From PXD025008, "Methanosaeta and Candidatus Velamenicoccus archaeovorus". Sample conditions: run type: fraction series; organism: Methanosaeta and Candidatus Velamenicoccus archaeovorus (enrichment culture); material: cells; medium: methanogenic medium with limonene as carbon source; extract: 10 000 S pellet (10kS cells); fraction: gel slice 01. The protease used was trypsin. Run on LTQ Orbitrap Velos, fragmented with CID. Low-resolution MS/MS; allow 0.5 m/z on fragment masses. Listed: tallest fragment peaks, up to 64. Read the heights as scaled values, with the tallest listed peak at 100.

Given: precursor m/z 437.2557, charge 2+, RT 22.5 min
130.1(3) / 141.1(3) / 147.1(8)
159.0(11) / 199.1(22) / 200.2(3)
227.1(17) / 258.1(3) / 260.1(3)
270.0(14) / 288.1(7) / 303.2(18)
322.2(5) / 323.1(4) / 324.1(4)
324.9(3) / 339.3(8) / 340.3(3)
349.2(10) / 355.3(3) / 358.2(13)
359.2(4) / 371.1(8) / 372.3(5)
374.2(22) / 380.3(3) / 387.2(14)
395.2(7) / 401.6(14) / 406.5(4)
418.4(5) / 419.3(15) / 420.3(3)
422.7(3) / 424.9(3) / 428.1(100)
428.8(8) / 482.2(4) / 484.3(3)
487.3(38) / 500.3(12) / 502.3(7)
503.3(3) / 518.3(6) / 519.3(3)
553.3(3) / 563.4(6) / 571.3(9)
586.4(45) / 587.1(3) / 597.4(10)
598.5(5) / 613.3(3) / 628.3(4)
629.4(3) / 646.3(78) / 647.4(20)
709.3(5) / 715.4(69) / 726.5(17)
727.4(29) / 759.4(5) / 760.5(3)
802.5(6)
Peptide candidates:
#1 ASEVLAGVK | 0.99
Mods: none | Calculated monoisotopic mass: 872.4967 Da | Precursor mass error: +0.1 ppm | Explained intensity: 59% | Cleavages seen: 8 of 8 | Neutral mass: 872.497 Da | Stretches of unproven order: none
Ions assigned: 428.1 [prec-H2O++] | 715.4 [y7] | 586.4 [y6] | 487.3 [y5] | 727.4 [b8] | 374.2 [y4] | 303.2 [y3] | 270.0 [b3-H2O] | 401.6 [y8++] | 387.2 [b4] | 358.2 [y7++] | 500.3 [b5] | 159.0 [b2] | 349.2 [y7-H2O++] | 571.3 [b6] | 147.1 [y1] | 288.1 [b3] | 802.5 [y8] | 628.3 [b7] | 482.2 [b5-H2O] | 553.3 [b6-H2O] | 260.1 [a3] | 130.1 [y1-NH3] | 141.1 [b2-H2O]